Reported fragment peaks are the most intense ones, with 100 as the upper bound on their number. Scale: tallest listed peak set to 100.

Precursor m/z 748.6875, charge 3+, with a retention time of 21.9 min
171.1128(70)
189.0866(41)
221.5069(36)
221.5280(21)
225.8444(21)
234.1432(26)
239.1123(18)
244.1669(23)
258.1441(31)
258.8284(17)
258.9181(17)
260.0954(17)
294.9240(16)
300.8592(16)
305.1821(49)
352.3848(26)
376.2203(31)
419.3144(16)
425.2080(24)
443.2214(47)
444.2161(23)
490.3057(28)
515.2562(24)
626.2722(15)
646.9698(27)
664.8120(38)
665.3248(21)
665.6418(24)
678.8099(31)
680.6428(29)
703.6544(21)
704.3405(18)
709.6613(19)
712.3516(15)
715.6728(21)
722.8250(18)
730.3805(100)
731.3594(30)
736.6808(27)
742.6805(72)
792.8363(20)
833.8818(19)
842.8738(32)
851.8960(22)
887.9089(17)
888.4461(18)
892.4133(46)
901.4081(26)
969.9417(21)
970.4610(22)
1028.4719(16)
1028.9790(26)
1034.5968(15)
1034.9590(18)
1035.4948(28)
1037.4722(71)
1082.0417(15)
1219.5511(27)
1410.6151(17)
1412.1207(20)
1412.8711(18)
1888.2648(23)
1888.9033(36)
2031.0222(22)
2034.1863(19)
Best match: AVSSSSERGSSPSHSATSVHTSV, 90%
Molecular formula: C89H146N30O38 | Theoretical neutral mass: 2243.0414 Da | Precursor error: -0.3 ppm | Protein's organism: Homo sapiens | Stretches of unproven order: A1-V2, S4-S13, S15-A16, T17-S18, T21-V23
Annotated peaks: 171.11 b2, 258.14 b3, 425.21 y4-H2O, 443.22 y4, 678.81 b14++, 712.35 y7-H2O, 730.38 y7, 742.68 prec-H2O+++, 842.87 b18-H2O++, 851.90 b18++, 888.45 y9, 892.41 b19-H2O++, 901.41 b19++, 969.94 b20++, 1028.47 y21-H2O++, 1028.98 y21-NH3++, 1037.47 y21++, 1219.55 b13

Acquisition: The sample originates from Homo sapiens. Sample conditions: strain: HEK293; material: cell lysate; extract: GFP-Trap affinity pull-down. Protease used: trypsin. The mass spectrometer used was Q Exactive HF-X, with HCD as the fragmentation method.